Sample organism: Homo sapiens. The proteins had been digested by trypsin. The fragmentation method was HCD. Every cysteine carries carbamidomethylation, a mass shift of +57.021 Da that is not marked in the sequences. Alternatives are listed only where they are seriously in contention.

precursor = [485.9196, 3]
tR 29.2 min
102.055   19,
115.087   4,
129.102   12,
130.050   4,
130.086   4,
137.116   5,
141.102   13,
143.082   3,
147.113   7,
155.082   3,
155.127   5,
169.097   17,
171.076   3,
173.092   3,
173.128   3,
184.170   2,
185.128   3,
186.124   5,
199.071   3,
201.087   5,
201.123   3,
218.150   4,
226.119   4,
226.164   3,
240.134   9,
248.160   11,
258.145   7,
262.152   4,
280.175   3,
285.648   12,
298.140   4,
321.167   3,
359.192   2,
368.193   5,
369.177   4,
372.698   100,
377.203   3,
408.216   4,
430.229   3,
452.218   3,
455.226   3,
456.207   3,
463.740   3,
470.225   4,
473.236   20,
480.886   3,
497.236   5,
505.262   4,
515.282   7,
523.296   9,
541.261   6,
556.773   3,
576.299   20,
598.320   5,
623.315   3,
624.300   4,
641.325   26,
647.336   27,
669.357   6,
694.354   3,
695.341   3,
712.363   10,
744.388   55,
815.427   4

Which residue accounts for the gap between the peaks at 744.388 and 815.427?
Gap of 71.039 observed, consistent with residue mass 71.037 for alanine (A).

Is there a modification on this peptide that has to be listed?
Yes, the peptide has carbamylation on the N-terminus.

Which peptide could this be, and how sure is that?
[Carbamyl]-KTEAPAAPAAQETK
Confidence: very strong
Not ruled out: none in contention

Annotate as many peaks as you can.
147.113 y1
248.160 y2
377.203 y3
505.262 y4
576.299 y5
647.336 y6
744.388 y7
372.698 y7++
815.427 y8
408.216 y8++
473.236 b4
285.648 b5++
641.325 b6
321.167 b6++
712.363 b7
129.102 y1-H2O
130.086 y1-NH3
359.192 y3-H2O
455.226 b4-H2O
456.207 b4-NH3
623.315 b6-H2O
624.300 b6-NH3
694.354 b7-H2O
695.341 b7-NH3
115.087 int AA-CO
141.102 int AP-CO
143.082 int AA
169.097 int AP
173.092 int EA-CO
201.087 int EA
240.134 int APA
298.140 int EAP
368.193 int PAAQ
369.177 int EAPA
497.236 int PAAQE
102.055 immonium E

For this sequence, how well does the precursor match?
theoretical_mz=485.9195; error=+0.3 ppm.

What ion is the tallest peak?
What appears at m/z 372.698 is y7++, namely the last 7 residues (PAAQETK), charge 2+.

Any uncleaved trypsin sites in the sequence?
Total missed: 1 (after K1).

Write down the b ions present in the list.
b4, b5, b6 and b7.